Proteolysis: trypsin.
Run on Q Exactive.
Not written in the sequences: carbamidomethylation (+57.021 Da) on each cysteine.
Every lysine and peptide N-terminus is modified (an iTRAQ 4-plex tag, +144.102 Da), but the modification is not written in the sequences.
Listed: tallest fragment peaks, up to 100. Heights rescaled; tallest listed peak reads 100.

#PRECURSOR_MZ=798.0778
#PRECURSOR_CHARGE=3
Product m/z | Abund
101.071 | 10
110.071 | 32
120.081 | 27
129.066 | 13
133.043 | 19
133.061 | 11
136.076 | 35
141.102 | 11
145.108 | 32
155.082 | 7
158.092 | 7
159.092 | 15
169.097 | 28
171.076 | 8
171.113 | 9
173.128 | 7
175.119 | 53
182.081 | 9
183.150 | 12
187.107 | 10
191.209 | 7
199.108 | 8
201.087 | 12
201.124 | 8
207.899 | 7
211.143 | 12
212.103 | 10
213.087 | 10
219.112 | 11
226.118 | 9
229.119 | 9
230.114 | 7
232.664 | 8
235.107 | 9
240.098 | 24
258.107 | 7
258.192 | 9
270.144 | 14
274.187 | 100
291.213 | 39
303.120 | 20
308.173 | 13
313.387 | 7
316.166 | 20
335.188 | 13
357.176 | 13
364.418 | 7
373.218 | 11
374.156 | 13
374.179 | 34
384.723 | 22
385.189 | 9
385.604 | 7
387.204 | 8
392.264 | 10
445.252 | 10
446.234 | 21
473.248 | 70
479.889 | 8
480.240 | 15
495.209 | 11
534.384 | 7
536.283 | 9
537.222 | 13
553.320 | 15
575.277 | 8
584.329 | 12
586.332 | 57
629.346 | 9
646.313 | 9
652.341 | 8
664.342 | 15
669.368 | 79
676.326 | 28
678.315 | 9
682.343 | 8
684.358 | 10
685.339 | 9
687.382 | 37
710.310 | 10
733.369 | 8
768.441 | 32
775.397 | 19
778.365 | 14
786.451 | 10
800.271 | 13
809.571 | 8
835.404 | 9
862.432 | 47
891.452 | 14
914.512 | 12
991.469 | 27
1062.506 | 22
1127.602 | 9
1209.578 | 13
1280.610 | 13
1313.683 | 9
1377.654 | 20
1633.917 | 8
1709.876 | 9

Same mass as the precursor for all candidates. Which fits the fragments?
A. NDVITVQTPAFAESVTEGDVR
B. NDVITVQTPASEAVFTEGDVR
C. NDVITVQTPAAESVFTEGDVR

NDVITVQTPAFAESVTEGDVR, choice A. The b and y ion matches total 18 for A, 14 for B and 14 for C.

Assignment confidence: confident
Assignments: imm. Q = 101.071, imm. F = 120.081, internal-PA-CO = 141.102, cleaved tag = 145.108, y_1-NH3 = 158.092, internal-PA = 169.097, internal-TP-CO = 171.113, internal-TV-CO = 173.128, y_1 = 175.119, internal-SV = 187.107, internal-TP = 199.108, internal-AE = 201.087, internal-TV = 201.124, internal-QT-H2O = 212.103, internal-AF = 219.112, internal-QT = 230.114, internal-TPA = 270.144, y_2 = 274.187, internal-PAF = 316.166, b_2 = 374.179, internal-PAFA = 387.204, a_3 = 445.252, y_4 = 446.234, b_3 = 473.248, y_5 = 575.277, b_4 = 586.332, b_5-H2O = 669.368, y_6 = 676.326, b_5 = 687.382, b_6-H2O = 768.441, y_7 = 775.397, b_6 = 786.451, y_8 = 862.432, b_7 = 914.512, y_9 = 991.469, y_10 = 1062.506, y_11 = 1209.578, y_12 = 1280.610, b_11-NH3 = 1313.683, y_13 = 1377.654